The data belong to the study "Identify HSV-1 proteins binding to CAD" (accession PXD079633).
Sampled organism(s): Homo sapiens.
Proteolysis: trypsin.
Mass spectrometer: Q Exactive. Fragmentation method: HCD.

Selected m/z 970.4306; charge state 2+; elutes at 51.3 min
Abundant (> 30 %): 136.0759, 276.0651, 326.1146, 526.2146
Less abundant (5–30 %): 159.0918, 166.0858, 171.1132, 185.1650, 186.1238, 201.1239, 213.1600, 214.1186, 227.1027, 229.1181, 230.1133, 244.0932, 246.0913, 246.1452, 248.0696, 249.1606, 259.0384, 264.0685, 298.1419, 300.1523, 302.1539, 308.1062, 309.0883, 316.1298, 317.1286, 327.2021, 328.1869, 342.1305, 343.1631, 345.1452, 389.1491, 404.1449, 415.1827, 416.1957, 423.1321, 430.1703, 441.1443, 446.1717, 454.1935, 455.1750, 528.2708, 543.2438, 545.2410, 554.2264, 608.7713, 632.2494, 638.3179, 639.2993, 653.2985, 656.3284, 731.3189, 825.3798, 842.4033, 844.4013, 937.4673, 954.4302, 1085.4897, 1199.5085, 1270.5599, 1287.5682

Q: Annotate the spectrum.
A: y1 166.0858 | y2 326.1146 | y3 441.1443 | y4 554.2264 | y5 653.2985 | b2 244.0932 | b3 343.1631 | b5 543.2438 | b6 656.3284 | b7 842.4033 | b9 1085.4897 | b11 1287.5682 | y2-H2O 308.1062 | y3-H2O 423.1321 | b4-H2O 454.1935 | b4-NH3 455.1750 | b5-NH3 526.2146 | b6-H2O 638.3179 | b6-NH3 639.2993 | b7-NH3 825.3798 | b8-NH3 954.4302 | b10-NH3 1199.5085 | b11-NH3 1270.5599 | internal AV 171.1132 | internal VI-CO 185.1650 | internal VE-CO 201.1239 | internal VI 213.1600 | internal VE 229.1181 | internal NM 246.0913 | internal DC(+57.02)-CO 248.0696 | internal DC(+57.02) 276.0651 | internal MAV 302.1539 | internal WE 316.1298 | internal NMA 317.1286 | internal VID 328.1869 | internal IDC(+57.02) 389.1491 | internal DVEA 415.1827 | internal NMAV 416.1957 | internal WEN 430.1703 | internal ENMA 446.1717 | imm(W) 159.0918

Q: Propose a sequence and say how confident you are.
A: QDVEALWENMAVIDC(+57.02)F [very strong, 99%]

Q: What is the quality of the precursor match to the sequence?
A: The theoretical m/z is 970.4319, which gives an error of -1.3 ppm.

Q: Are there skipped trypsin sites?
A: Count: 0.

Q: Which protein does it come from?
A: Multifunctional protein CAD (CAD, P27708), residues 1668 to 1683.

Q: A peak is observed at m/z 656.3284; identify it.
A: m/z 656.3284 is assigned as b6, that is, the first 6 residues (QDVEAL), charge 1+.